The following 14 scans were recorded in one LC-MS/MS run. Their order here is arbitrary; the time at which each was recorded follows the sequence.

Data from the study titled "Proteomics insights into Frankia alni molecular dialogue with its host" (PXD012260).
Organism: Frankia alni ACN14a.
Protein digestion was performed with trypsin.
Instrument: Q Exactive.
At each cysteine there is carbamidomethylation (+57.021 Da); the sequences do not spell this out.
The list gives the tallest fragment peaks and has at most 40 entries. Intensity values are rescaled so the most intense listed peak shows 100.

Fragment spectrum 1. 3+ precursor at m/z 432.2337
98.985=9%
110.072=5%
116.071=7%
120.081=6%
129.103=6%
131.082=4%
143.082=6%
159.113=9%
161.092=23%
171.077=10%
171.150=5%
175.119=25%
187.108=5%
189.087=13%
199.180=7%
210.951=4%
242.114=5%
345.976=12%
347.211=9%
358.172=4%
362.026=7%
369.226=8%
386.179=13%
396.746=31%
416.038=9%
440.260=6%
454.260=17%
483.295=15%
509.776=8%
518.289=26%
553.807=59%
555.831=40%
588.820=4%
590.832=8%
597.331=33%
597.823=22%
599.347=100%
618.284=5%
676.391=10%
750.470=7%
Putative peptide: TSAQDVPRPPAR
P(correct): 99%
What each peak is:
175.119  y1
440.260  y4
347.211  y6^2+
396.746  y7^2+
454.260  y8^2+
518.289  y9^2+
553.807  y10^2+
189.087  b2
676.391  y6-NH3
509.776  y9-NH3^2+
171.077  b2-H2O
242.114  b3-H2O
161.092  a2
Eluted at 18.1 min

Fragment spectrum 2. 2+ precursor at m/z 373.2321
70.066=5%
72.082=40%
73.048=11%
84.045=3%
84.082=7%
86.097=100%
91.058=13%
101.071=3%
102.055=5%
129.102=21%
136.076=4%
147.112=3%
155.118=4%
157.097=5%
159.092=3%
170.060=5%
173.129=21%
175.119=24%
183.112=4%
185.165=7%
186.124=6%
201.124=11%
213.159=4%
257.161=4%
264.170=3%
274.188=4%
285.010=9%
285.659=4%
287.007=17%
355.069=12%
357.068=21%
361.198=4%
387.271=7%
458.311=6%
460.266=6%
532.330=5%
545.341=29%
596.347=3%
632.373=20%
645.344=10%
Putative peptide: LSSALVR
P(correct): 99%
What each peak is:
175.119  y1
274.188  y2
387.271  y3
458.311  y4
545.341  y5
632.373  y6
201.124  b2
257.161  y2-NH3
264.170  y5-H2O^2+
183.112  b2-H2O
173.129  a2
185.165  internal LV-CO
213.159  internal LV
72.082  imm(V)
86.097  imm(L/I)
Eluted at 24.2 min

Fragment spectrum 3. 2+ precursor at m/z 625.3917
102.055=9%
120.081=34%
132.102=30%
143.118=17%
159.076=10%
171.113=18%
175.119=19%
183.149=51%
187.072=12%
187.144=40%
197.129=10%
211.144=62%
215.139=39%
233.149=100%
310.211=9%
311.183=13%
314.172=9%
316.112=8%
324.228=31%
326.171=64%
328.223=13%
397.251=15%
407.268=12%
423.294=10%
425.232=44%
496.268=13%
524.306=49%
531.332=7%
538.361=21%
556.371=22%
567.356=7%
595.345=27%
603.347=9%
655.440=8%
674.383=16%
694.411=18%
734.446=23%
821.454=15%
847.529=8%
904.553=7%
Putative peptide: VAPLDVVPLLTI
P(correct): 99%
What each peak is:
132.102  y1
233.149  y2
556.371  y5
655.440  y6
171.113  b2
595.345  b6
694.411  b7
904.553  b9
215.139  y2-H2O
328.223  y3-H2O
538.361  y5-H2O
143.118  a2
310.211  internal VPL
314.172  internal DVV
324.228  internal PLL
326.171  internal PLD
423.294  internal VPLL
524.306  internal PLDVV
Eluted at 60.4 min

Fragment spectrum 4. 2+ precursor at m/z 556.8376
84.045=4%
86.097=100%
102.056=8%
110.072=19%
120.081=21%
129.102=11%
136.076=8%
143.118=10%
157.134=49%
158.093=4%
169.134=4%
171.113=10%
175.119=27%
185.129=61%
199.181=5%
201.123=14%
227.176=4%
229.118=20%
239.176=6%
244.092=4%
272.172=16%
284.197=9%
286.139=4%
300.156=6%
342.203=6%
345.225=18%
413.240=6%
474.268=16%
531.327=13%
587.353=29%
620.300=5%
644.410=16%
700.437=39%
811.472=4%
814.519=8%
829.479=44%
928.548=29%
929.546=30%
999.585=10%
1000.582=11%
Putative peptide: LAVELIEGLR
P(correct): 99%
What each peak is:
175.119  y1
345.225  y3
474.268  y4
587.353  y5
700.437  y6
829.479  y7
928.548  y8
999.585  y9
185.129  b2
284.197  b3
413.240  b4
158.093  y1-NH3
811.472  y7-H2O
157.134  a2
143.118  internal AV-CO
171.113  internal AV
199.181  internal LI-CO
201.123  internal VE-CO
227.176  internal LI
229.118  internal VE
300.156  internal AVE
342.203  internal VEL
84.045  imm(E-H2O)
86.097  imm(L/I)
102.056  imm(E)
929.546  y8 isotope
1000.582  y9 isotope
Eluted at 54.3 min

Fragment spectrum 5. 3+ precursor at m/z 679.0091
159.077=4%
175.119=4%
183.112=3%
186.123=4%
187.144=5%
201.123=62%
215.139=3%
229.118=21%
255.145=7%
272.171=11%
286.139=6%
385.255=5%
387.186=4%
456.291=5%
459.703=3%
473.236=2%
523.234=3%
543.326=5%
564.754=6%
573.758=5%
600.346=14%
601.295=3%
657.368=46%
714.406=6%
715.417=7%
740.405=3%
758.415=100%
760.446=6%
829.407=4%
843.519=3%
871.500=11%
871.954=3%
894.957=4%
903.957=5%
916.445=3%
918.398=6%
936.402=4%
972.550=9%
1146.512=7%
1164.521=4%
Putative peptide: DLGTGKEQSM[+15.9949]TITGGSALPR
P(correct): 99%
What each peak is:
175.119  y1
272.171  y2
385.255  y3
456.291  y4
543.326  y5
600.346  y6
657.368  y7
758.415  y8
871.500  y9
972.550  y10
903.957  y18^2+
229.118  b2
286.139  b3
387.186  b4
829.407  b8
916.445  b9
1164.521  b11
255.145  y2-NH3
740.405  y8-H2O
871.954  y18-CH4SO^2+
894.957  y18-H2O^2+
523.234  b10-H2O^2+
1146.512  b11-H2O
573.758  b11-H2O^2+
201.123  a2
159.077  internal GT
186.123  internal GK
187.144  internal TI-CO
215.139  internal TI
473.236  internal KEQS
Eluted at 32.4 min

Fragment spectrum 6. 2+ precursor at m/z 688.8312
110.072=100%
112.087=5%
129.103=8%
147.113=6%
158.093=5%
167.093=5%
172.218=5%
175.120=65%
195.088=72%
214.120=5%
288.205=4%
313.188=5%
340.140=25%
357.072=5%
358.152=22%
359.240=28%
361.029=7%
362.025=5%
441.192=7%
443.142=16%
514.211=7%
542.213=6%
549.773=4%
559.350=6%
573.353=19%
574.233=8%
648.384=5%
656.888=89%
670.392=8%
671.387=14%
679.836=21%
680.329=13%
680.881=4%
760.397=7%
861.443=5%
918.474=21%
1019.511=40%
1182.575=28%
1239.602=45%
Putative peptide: HGYTGTTNADIAR
P(correct): 99%
What each peak is:
175.120  y1
359.240  y3
760.397  y7
861.443  y8
918.474  y9
1019.511  y10
1182.575  y11
1239.602  y12
195.088  b2
358.152  b3
158.093  y1-NH3
340.140  b3-H2O
441.192  b4-H2O
167.093  a2
110.072  imm(H)
112.087  imm(R-NH3)
Eluted at 16.8 min

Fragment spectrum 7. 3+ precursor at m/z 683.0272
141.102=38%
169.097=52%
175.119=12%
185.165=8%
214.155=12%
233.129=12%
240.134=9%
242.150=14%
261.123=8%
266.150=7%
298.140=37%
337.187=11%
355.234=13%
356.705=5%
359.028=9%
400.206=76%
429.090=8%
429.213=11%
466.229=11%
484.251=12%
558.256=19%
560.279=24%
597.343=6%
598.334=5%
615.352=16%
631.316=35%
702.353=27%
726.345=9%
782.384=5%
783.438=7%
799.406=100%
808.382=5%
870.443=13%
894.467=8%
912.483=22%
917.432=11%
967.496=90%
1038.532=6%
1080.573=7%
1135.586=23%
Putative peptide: QILPYPAEPAPAPAAGAQER
P(correct): 99%
What each peak is:
175.119  y1
560.279  y5
631.316  y6
702.353  y7
799.406  y8
400.206  y8^2+
870.443  y9
967.496  y10
484.251  y10^2+
1038.532  y11
1135.586  y12
242.150  b2
355.234  b3
615.352  b5
783.438  b7
912.483  b8
1080.573  b10
782.384  y8-NH3
597.343  b5-H2O
894.467  b8-H2O
214.155  a2
141.102  internal PA-CO
169.097  internal PA
233.129  internal PY-CO
240.134  internal APA
261.123  internal PY
266.150  internal PAP
298.140  internal PAE
337.187  internal PAPA
429.213  internal PYPA
466.229  internal PAEPA
558.256  internal PYPAE
Eluted at 44.8 min

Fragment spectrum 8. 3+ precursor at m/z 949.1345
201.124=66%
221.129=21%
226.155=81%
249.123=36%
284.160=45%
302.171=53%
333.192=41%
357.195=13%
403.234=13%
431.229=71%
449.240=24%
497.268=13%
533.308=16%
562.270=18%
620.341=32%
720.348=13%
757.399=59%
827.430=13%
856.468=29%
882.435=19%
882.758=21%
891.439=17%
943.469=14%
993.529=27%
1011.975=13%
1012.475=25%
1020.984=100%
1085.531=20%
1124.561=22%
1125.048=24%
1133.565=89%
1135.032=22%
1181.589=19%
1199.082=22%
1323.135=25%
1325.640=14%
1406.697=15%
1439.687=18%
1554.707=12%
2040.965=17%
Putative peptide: TVTFMPKPLFEDNGSGMHVHSSLWK
P(correct): 99%
What each peak is:
333.192  y2
533.308  y4
620.341  y5
757.399  y6
856.468  y7
993.529  y8
497.268  y8^2+
1124.561  y9
1181.589  y10
1325.640  y12
1439.687  y13
720.348  y13^2+
1554.707  y14
2040.965  y18
1020.984  y18^2+
1133.565  y20^2+
1199.082  y21^2+
1323.135  y23^2+
201.124  b2
302.171  b3
449.240  b4
1406.697  b12
1011.975  y18-H2O^2+
1012.475  y18-NH3^2+
1125.048  y20-NH3^2+
284.160  b3-H2O
431.229  b4-H2O
562.270  b5-H2O
221.129  internal TF-CO
226.155  internal PK
249.123  internal TF
357.195  internal MPK
Eluted at 49.2 min

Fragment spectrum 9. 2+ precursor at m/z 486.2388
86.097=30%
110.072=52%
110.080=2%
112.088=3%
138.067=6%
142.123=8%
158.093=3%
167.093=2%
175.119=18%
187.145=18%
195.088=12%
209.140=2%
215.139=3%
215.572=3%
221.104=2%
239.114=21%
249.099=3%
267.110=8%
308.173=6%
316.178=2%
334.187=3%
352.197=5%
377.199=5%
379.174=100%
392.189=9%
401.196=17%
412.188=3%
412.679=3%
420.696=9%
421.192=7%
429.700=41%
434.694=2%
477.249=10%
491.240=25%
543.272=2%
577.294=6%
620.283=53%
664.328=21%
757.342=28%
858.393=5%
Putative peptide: ITHENAMR
P(correct): 99%
What each peak is:
175.119  y1
377.199  y3
491.240  y4
620.283  y5
757.342  y6
379.174  y6^2+
858.393  y7
429.700  y7^2+
215.139  b2
352.197  b3
158.093  y1-NH3
420.696  y7-H2O^2+
334.187  b3-H2O
187.145  a2
221.104  internal TH-H2O
239.114  internal TH
249.099  internal HE-H2O
267.110  internal HE
86.097  imm(L/I)
110.072  imm(H)
112.088  imm(R-NH3)
Eluted at 7.7 min

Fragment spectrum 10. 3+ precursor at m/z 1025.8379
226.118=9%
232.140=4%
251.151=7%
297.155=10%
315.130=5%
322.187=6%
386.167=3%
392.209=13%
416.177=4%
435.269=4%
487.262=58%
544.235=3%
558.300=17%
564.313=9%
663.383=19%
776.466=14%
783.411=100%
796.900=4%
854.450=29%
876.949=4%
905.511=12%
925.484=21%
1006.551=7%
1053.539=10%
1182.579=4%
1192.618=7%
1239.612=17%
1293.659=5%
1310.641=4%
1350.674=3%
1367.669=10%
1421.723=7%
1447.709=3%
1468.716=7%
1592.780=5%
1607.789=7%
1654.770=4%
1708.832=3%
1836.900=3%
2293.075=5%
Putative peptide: LHALEVIETGETGAGETGAGEQAAPQAPGTGR
P(correct): 99%
What each peak is:
232.140  y2
487.262  y5
558.300  y6
783.411  y8
392.209  y8^2+
854.450  y9
925.484  y10
1053.539  y11
1182.579  y12
1239.612  y13
1310.641  y14
1367.669  y15
1468.716  y16
1654.770  y18
251.151  b2
322.187  b3
435.269  b4
564.313  b5
663.383  b6
776.466  b7
905.511  b8
1006.551  b9
1192.618  b11
1293.659  b12
1350.674  b13
1421.723  b14
1607.789  b16
1708.832  b17
1836.900  b19
2293.075  b24
226.118  internal PQ
297.155  internal APQ
315.130  internal GEQ
386.167  internal AGEQ
Eluted at 42.0 min

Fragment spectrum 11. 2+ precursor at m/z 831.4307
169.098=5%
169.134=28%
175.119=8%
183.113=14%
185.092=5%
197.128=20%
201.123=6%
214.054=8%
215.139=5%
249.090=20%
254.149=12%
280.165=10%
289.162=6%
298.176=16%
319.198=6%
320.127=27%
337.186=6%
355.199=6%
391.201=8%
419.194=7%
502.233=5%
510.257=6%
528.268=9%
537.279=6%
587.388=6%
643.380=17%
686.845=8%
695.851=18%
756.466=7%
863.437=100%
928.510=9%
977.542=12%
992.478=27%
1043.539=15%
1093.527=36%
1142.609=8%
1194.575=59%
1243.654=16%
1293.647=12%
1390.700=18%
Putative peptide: LSAPVTTEPTQFTGGR
P(correct): 99%
What each peak is:
175.119  y1
289.162  y3
537.279  y5
863.437  y8
992.478  y9
1093.527  y10
1194.575  y11
1293.647  y12
1390.700  y13
695.851  y13^2+
201.123  b2
686.845  y13-H2O^2+
183.113  b2-H2O
254.149  b3-H2O
169.098  internal AP
169.134  internal PV-CO
197.128  internal PV
280.165  internal PVT-H2O
298.176  internal PVT
355.199  internal SAPV
528.268  internal PVTTE
Eluted at 40.0 min

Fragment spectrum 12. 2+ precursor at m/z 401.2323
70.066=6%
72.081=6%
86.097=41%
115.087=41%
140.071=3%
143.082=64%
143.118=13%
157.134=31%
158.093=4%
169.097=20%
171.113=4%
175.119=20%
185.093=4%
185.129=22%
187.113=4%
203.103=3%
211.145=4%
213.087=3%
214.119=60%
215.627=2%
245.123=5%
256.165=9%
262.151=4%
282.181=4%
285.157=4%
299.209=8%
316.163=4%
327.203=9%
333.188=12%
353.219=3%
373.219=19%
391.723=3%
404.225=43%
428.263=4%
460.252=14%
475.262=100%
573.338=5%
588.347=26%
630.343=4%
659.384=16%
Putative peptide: AAALAAASR
P(correct): 99%
What each peak is:
175.119  y1
262.151  y2
333.188  y3
404.225  y4
475.262  y5
588.347  y6
659.384  y7
143.082  b2
214.119  b3
327.203  b4
158.093  y1-NH3
245.123  y2-NH3
316.163  y3-NH3
115.087  a2
299.209  a4
157.134  internal AL-CO
185.129  internal AL
256.165  internal AAL
86.097  imm(L/I)
Eluted at 15.2 min

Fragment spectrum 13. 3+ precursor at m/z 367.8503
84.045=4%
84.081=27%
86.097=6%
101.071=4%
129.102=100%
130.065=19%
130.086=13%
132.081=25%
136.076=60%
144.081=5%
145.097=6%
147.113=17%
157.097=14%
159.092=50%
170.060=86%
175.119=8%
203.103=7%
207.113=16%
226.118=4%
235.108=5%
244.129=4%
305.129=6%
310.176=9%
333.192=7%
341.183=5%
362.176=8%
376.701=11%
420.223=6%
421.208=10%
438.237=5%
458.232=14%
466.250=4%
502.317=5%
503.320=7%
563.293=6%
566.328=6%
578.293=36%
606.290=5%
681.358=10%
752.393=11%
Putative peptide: WYADKQYK
P(correct): 99%
What each peak is:
147.113  y1
310.176  y2
438.237  y3
566.328  y4
681.358  y5
341.183  y5^2+
752.393  y6
376.701  y6^2+
458.232  y7^2+
129.102  y1-H2O
130.086  y1-NH3
420.223  y3-H2O
421.208  y3-NH3
362.176  precursor-NH3^3+
84.045  imm(Q-NH3)
84.081  imm(K-NH3)
101.071  imm(Q)
136.076  imm(Y)
159.092  imm(W)
Eluted at 18.6 min

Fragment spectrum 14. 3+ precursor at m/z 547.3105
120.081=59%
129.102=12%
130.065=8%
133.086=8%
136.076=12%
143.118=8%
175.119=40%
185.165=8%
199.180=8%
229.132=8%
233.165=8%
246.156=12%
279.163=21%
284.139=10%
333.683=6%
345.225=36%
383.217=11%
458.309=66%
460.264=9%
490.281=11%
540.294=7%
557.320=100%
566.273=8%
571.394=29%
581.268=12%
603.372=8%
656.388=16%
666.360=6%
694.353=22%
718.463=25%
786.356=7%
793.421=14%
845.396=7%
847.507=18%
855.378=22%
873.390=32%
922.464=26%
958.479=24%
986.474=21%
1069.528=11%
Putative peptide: LGTHGDLVEFLLVAR
P(correct): 99%
What each peak is:
175.119  y1
246.156  y2
345.225  y3
458.309  y4
571.394  y5
718.463  y6
847.507  y7
581.268  b6
694.353  b7
793.421  b8
922.464  b9
1069.528  b10
229.132  y2-NH3
143.118  a2
666.360  a7
120.081  imm(F)
Apparently also in the isolation window: FRFDYGSIVPWVR [z=3] - y3 460.264, y4 557.320, b4 566.273, y5 656.388, b6 786.356, b7 873.390, b8 986.474
Eluted at 56.2 min